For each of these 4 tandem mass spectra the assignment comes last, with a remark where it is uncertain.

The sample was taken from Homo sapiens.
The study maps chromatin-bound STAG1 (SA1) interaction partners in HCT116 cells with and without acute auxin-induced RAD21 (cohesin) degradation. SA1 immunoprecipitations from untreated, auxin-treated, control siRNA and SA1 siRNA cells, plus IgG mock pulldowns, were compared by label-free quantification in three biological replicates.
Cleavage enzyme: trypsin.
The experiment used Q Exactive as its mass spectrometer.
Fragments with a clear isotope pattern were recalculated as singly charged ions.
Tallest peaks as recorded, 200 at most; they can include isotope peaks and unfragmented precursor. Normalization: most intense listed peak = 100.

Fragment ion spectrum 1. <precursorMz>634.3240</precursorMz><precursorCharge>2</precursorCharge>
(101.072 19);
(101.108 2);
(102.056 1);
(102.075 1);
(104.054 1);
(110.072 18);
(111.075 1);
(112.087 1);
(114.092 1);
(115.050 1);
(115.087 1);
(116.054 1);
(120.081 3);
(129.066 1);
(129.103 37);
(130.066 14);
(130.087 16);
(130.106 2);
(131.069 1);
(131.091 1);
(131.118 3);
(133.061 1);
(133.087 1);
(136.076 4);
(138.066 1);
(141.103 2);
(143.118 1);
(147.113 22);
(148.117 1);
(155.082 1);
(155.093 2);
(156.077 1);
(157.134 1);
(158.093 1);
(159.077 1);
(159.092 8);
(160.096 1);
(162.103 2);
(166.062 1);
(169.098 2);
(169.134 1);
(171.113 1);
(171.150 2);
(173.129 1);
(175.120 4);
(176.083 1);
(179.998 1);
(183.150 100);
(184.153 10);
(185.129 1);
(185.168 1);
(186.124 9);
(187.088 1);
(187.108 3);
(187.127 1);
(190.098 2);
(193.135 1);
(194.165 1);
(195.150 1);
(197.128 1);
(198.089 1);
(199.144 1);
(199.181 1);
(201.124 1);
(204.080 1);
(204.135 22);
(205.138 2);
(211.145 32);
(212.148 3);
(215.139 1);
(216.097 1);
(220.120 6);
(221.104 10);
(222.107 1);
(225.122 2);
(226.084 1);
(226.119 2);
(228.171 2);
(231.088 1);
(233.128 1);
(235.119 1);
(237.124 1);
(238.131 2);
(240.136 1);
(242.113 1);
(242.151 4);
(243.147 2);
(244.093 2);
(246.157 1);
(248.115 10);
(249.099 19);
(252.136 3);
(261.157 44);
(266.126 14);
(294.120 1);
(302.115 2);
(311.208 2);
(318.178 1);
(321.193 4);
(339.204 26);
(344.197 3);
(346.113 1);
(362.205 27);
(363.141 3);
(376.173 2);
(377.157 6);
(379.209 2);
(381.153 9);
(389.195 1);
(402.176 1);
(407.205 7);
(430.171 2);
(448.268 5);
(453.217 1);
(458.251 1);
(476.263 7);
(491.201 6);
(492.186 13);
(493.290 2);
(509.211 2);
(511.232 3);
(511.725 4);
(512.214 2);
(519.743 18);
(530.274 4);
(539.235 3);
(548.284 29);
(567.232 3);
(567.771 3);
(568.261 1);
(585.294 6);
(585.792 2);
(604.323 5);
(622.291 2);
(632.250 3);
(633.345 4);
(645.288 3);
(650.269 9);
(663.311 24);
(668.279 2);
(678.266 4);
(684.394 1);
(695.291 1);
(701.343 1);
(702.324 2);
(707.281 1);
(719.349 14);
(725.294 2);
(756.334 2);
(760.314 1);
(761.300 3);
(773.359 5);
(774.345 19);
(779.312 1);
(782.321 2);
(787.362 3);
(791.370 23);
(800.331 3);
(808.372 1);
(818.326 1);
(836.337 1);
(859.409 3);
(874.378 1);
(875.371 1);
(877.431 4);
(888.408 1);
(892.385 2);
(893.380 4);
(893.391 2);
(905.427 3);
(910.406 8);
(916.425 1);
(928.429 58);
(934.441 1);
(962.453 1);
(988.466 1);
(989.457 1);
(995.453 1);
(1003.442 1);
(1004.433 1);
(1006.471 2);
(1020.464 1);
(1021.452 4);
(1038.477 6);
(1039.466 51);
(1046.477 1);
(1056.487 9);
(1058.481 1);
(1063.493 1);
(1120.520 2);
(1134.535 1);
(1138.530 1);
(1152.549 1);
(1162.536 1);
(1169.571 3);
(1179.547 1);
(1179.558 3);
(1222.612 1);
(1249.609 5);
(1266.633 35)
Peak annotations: nothing assigned
Proposed peptide: unidentified

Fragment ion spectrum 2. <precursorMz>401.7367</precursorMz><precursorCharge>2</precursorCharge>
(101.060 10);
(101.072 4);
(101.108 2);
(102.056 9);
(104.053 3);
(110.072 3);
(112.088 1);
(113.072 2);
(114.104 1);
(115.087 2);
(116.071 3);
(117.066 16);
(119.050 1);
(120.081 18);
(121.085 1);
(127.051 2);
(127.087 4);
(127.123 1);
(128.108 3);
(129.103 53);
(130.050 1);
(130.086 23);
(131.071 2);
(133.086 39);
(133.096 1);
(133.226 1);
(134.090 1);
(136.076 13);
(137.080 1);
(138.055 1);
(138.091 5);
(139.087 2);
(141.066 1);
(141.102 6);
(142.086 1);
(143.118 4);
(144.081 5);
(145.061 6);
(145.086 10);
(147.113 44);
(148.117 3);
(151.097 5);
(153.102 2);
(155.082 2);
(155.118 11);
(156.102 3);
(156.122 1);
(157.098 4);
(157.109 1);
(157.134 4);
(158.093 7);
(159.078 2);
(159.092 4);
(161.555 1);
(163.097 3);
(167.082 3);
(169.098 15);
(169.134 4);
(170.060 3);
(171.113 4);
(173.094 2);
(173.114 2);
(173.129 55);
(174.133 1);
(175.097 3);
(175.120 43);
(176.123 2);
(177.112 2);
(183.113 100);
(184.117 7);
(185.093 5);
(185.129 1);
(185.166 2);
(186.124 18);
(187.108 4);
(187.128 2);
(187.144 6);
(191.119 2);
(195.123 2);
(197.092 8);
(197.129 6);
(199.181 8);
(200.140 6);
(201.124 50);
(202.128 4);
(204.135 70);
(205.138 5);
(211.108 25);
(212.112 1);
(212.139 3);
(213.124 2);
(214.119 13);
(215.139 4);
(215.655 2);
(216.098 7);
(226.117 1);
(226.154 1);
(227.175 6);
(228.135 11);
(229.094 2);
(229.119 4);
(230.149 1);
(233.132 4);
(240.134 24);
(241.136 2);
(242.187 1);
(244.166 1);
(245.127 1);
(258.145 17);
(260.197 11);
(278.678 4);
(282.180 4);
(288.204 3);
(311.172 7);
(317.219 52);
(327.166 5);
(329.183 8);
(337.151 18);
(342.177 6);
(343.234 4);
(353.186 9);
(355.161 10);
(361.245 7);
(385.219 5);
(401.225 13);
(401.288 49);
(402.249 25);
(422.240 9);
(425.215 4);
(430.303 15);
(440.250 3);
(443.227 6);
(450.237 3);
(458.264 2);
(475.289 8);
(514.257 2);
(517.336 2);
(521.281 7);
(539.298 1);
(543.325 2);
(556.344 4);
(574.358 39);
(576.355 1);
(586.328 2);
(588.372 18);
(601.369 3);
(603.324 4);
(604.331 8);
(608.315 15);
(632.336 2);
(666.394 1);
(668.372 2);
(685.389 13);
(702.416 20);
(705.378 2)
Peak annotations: y1 at 147.11, y2 at 204.14, y3 at 317.22, y4 at 430.30, y4(2+) at 215.66, y5 at 517.34, y6 at 574.36, b2 at 229.12, y1-18 at 129.10, y1-17 at 130.09, y2-18 at 186.12, y2-17 at 187.11, y6-18 at 556.34, y6-18(2+) at 278.68, b2-18 at 211.11, b4-18 at 355.16, a1 at 102.06, a2 at 201.12, a3 at 258.15, imm(K) at 101.11, y1 M+1 at 148.12, y2-18 M+1 at 187.13, a2 M+1 at 202.13, y2 M+1 at 205.14, b2-18 M+1 at 212.11
Proposed peptide: EVGSIIGK (95%)

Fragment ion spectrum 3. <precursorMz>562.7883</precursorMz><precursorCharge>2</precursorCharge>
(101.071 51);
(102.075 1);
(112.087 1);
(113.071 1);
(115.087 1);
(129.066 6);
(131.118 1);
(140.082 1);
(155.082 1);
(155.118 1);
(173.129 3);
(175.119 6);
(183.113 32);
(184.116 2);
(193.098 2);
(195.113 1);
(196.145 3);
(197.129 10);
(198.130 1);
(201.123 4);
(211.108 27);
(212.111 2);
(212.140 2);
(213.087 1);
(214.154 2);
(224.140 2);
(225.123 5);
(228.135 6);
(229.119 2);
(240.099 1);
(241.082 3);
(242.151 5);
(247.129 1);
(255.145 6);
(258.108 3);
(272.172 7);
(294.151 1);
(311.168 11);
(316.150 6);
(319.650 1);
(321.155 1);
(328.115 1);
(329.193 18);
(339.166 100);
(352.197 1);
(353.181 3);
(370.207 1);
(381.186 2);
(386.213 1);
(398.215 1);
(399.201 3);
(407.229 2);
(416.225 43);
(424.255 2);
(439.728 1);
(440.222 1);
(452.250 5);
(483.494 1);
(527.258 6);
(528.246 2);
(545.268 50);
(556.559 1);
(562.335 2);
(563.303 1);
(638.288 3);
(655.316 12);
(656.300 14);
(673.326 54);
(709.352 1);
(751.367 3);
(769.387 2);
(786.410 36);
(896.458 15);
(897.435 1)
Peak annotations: nothing assigned
Proposed peptide: unassigned

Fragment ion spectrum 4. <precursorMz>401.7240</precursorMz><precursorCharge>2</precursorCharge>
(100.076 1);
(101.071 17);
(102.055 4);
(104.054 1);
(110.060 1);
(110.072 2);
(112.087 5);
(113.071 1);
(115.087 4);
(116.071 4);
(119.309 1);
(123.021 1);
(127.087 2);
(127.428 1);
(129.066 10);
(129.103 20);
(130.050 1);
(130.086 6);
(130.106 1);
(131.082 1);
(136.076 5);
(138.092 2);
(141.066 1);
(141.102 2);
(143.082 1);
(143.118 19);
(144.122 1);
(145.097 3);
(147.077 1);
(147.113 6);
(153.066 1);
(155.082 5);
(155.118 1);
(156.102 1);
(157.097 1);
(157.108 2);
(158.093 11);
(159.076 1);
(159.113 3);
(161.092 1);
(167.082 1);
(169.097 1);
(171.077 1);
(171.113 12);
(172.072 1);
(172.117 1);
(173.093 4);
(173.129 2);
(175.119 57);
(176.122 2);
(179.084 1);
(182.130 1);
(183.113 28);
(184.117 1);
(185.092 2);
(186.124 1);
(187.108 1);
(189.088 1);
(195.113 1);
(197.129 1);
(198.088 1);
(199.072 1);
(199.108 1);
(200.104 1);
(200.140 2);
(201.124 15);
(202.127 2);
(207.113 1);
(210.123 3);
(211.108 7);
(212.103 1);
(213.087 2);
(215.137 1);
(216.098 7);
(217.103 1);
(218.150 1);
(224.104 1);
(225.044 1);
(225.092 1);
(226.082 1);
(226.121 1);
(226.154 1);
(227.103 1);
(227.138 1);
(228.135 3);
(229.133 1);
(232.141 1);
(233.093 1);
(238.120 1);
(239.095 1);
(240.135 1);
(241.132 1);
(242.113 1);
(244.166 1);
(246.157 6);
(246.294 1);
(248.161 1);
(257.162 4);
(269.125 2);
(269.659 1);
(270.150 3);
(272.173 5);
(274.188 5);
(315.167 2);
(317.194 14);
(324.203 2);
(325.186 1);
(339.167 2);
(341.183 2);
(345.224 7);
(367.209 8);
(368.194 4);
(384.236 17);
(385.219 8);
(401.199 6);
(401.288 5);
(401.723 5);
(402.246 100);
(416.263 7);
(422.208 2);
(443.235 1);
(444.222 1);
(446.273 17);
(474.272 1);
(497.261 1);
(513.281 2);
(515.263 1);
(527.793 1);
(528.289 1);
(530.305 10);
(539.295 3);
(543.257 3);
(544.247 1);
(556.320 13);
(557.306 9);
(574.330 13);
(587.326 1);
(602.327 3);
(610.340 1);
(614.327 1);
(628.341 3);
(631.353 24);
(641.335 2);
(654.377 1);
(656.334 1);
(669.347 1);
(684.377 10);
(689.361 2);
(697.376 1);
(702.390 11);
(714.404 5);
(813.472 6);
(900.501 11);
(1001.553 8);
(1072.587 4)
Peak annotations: y1 at 175.12, y5 at 602.33, y6 at 689.36, b2 at 201.12, y1-18 at 157.11, y1-17 at 158.09, y3-18 at 384.24, y3-17 at 385.22, y4-18 at 513.28, b2-18 at 183.11, a2 at 173.13, a3 at 244.17, precursor(2+) at 401.72, imm(E) at 102.06, imm(R-17) at 112.09, y1 M+1 at 176.12, b2-18 M+1 at 184.12, b2 M+1 at 202.13
Proposed peptide: LSAEINR (35%); alternatively LNELSAR (35%)